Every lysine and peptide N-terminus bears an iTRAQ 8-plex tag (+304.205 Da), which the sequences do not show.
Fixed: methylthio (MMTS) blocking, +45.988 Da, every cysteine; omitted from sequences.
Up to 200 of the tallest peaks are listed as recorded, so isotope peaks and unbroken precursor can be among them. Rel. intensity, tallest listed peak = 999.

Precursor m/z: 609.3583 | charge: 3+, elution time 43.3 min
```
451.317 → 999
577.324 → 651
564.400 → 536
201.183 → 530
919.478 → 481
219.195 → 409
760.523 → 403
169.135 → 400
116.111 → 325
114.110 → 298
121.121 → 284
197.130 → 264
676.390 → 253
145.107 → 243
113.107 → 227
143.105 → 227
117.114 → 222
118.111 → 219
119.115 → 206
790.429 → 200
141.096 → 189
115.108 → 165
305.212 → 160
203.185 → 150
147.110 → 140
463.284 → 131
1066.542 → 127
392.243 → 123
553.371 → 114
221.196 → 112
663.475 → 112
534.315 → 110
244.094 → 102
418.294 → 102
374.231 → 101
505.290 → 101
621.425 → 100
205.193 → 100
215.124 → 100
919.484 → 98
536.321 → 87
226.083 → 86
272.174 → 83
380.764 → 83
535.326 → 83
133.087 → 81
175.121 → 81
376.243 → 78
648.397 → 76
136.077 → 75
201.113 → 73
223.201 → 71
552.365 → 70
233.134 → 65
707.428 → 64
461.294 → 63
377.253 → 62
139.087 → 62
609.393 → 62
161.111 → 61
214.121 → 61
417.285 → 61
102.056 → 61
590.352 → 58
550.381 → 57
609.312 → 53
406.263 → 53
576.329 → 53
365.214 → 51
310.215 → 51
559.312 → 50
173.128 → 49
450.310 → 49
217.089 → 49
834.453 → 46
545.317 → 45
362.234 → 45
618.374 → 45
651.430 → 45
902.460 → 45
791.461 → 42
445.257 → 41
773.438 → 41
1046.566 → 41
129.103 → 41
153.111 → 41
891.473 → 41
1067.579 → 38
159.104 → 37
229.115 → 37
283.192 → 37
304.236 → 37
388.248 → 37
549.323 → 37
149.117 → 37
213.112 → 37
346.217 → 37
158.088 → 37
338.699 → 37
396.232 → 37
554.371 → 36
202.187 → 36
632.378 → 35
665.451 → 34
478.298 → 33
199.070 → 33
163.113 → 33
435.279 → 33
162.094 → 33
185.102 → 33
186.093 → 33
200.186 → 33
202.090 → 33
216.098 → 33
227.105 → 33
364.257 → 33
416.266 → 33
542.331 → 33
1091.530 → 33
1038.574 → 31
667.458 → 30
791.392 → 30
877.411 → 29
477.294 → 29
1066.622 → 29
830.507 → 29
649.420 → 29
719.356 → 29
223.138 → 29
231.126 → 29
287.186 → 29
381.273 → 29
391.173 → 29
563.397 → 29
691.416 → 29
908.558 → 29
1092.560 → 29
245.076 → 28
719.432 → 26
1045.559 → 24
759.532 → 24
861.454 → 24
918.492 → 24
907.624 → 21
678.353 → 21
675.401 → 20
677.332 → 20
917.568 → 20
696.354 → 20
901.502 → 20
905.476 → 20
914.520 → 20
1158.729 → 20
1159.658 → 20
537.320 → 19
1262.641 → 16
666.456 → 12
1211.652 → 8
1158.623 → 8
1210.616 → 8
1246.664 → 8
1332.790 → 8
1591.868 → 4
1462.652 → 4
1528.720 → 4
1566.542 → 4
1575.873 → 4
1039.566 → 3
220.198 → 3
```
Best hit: SANVNEFPVLK
Confidence: 0.99
Alternatives: n/a
Elemental formula: C69[13C]14H136N20[15N]2O23
Theoretical neutral mass: 1825.0559 Da
Intensity explained: 44%
Bond coverage: 10 of 10
From protein: Exportin-2 (CSE1L, P55060)
Protein's organism: Homo sapiens
Observed mass: 1825.053 Da
Peak identities:
102.056,Imm-E
113.107,tag reporter
114.110,tag reporter
115.108,tag reporter
116.111,tag reporter
117.114,tag reporter
118.111,tag reporter
119.115,tag reporter
121.121,tag reporter
305.212,whole tag
380.764,y4^2+
392.243,b1
451.317,y1
463.284,b2
549.323,a3
559.312,b3-H2O
564.400,y2
577.324,b3
648.397,a4
663.475,y3
676.390,b4
760.523,y4
790.429,b5
902.460,b6-NH3
919.478,b6
1066.542,b7

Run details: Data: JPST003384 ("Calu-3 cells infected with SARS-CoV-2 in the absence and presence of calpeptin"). The sample was sourced from Homo sapiens. The sample: strain: Calu-3; material: cells. For digestion, trypsin was used. Data were collected on TripleTOF 5600.